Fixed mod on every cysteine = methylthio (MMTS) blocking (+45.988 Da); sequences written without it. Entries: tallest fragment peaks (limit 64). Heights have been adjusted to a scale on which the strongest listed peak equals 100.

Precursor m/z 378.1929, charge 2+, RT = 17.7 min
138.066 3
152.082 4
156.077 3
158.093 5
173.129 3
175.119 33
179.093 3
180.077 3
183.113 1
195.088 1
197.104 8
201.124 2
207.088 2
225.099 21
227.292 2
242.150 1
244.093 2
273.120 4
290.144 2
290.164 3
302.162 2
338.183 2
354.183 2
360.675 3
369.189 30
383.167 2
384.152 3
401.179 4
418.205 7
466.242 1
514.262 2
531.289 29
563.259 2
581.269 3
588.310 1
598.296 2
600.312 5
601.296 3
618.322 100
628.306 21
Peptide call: HSLAGDR, 75%
Measured neutral mass: 754.371 Da
Interpreted peaks:
mz,ion
158.093,y1-NH3+
173.129,internal SL-CO
175.119,y1+
183.113,internal SL-H2O
197.104,a2+
201.124,internal SL
207.088,b2-H2O+
225.099,b2+
242.150,internal LAG
244.093,internal AGD
273.120,y2-NH3+
290.144,y2+
338.183,b3+
369.189,p-H2O++
401.179,y4-NH3+
418.205,y4+
466.242,b5+
514.262,y5-NH3+
531.289,y5+
563.259,b6-H2O+
581.269,b6+
600.312,y6-H2O+
601.296,y6-NH3+
618.322,y6+

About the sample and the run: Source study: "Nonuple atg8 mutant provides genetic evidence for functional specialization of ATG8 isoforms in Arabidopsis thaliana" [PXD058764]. The origin of the sample is Arabidopsis thaliana. Recorded for this sample: strain: Col-0; material: seedlings, 7-day-old; extract: streptavidin pull-down of biotinylated proteins, on-bead trypsin digest. The sample was digested using trypsin. Instrument and fragmentation method: Orbitrap Exploris 480, HCD.